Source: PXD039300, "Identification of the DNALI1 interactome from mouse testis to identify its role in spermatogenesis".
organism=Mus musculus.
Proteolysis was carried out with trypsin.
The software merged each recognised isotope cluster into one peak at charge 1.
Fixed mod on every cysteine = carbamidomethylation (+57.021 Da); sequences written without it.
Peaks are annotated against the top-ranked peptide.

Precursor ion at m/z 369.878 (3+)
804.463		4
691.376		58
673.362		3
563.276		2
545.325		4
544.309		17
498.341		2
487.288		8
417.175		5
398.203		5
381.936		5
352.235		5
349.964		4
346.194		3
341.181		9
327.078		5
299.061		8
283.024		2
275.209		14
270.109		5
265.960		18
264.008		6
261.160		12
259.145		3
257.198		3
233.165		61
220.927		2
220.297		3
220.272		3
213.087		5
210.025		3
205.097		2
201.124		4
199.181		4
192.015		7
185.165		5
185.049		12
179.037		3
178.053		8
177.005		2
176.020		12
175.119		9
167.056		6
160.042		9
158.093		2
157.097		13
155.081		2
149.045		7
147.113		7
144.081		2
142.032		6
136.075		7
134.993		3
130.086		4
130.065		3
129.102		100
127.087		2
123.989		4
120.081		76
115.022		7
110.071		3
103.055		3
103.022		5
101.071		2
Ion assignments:
120.081	imm. F
127.087	internal GP-CO
129.102	a2
130.086	y1-NH3
147.113	y1
155.081	internal GP
157.097	b2
205.097	internal FG
213.087	internal PD
233.165	internal FI-CO
257.198	y2-H2O
261.160	internal FI
270.109	internal GPD
275.209	y2
341.181	internal PDK
346.194	y6++
398.203	internal GPDK
417.175	internal FGPD
487.288	y4
544.309	y5
673.362	y6-H2O
691.376	y6
804.463	y7
ID: GVFIFGPDKK
How sure: 99%
Formula: C54H82N12O13; Theoretical neutral mass: 1106.6124 Da; Explained intensity: 66%; Neutral mass: 1106.612 Da